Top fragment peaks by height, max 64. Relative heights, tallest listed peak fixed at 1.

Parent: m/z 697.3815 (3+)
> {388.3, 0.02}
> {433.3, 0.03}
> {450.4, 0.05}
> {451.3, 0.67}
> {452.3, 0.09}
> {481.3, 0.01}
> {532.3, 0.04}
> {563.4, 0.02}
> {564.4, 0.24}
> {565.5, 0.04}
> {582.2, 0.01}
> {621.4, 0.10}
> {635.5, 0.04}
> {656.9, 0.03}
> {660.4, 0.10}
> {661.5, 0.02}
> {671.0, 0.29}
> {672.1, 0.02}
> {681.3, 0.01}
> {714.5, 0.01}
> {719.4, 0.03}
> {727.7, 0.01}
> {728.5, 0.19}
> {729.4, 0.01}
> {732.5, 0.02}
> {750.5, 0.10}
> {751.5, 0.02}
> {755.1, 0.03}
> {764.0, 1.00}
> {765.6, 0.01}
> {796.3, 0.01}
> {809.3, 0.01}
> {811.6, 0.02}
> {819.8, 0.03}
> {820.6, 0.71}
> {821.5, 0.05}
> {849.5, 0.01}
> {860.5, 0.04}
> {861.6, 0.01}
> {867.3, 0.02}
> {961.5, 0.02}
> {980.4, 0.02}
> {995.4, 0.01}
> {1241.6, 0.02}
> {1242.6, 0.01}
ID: (+304.21)-QVQSLTC(+47.98)EVDALK(+304.21)
How sure: high, 90%
Calculated monoisotopic mass: 2089.1222 Da; Protein: Vimentin (VIM, P08670); Position in protein: 322-334; Organism: Homo sapiens; Order not shown by the fragments: Q1-V2, S4-L5, C7-E8
Peak assignments:
m/z 451.3: y1
m/z 564.4: y2
m/z 635.5: y3
m/z 750.5: y4
m/z 532.3: b2
m/z 660.4: b3
m/z 860.5: b5
m/z 961.5: b6
m/z 1241.6: b8
m/z 621.4: b8++
m/z 671.0: b9++
m/z 728.5: b10++
m/z 764.0: b11++
m/z 820.6: b12++
m/z 755.1: b11-H2O++
m/z 811.6: b12-H2O++
m/z 452.3: y1 M+1
m/z 661.5: b3 M+1
m/z 751.5: y4 M+1
m/z 861.6: b5 M+1
m/z 1242.6: b8 M+1

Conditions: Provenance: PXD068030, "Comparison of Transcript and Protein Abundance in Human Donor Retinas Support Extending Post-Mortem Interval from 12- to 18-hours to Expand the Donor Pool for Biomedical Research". The sample originates from Homo sapiens. For digestion, trypsin was used. Fragmentation was carried out by CID, with Orbitrap Eclipse as the instrument. Fragment tolerance: 0.5 m/z.